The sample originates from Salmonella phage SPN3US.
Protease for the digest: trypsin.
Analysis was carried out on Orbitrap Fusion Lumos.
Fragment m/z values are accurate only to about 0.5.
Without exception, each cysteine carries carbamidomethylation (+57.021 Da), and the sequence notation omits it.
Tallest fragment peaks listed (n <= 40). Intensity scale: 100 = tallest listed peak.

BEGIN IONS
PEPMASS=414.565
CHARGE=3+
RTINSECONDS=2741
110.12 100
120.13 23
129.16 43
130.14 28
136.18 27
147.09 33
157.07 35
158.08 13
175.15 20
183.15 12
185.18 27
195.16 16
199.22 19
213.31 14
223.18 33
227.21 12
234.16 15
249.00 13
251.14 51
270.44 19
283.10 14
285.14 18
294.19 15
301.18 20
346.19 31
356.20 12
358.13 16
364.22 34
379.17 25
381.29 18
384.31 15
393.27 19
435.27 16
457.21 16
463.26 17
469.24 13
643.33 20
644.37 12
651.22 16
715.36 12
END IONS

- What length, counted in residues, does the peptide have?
  It contains 10 residues.

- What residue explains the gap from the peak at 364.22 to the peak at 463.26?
  A difference of 99.04 is observed; it matches valine (V), residue mass 99.07.

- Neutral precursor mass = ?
  A neutral mass of 1240.673 Da follows from (m/z − 1.00728) × 3.

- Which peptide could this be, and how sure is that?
  1. HLLVQGHYFK: 0.99

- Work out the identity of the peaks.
  147.09 is y1+, 294.19 is y2+, 457.21 is y3+, 651.22 is y5+, 251.14 is b2+, 364.22 is b3+, 463.26 is b4+, 393.27 is b7++, 129.16 is y1-H2O+, 346.19 is b3-H2O+, 384.31 is b7-H2O++, 223.18 is a2+, 435.27 is a4+, 110.12 is imm. H, 120.13 is imm. F, 136.18 is imm. Y

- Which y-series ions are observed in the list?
  y1, y2, y3 and y5.

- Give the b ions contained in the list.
  b2, b3, b4 and b7.

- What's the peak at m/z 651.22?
  m/z 651.22 is labelled y5+, which refers to the last 5 residues (GHYFK), charge 1+.